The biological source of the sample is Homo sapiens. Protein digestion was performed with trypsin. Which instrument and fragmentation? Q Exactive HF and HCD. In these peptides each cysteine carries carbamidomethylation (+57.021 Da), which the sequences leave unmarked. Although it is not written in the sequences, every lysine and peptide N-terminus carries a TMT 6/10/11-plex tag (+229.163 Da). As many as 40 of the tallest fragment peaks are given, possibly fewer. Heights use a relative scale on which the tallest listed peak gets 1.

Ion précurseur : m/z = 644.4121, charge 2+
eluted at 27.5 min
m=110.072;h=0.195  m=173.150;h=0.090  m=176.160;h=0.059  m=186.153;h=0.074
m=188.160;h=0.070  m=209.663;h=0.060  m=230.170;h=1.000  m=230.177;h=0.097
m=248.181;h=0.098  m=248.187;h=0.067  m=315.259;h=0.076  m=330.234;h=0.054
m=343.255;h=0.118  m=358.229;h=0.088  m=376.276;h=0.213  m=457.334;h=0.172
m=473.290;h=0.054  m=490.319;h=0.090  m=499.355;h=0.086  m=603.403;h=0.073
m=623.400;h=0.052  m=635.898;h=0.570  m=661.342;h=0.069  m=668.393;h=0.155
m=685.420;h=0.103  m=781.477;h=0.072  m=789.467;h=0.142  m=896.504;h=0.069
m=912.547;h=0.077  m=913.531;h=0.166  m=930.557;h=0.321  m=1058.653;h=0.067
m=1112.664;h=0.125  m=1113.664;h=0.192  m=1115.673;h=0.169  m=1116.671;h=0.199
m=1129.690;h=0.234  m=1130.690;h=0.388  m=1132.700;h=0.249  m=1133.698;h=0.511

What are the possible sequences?
LRGEINK (very high)

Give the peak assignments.
tag ion at 230.170, a1 at 315.259, b1 at 343.255, y1 at 376.276, y6^2 at 473.290, y2 at 490.319, b2 at 499.355, y3 at 603.403, p-17^2 at 635.898, b4-17 at 668.393, b4 at 685.420, b5-17 at 781.477, y5 at 789.467, b6 at 912.547

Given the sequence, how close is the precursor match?
The error is +1.6 ppm relative to the theoretical m/z of 644.4111.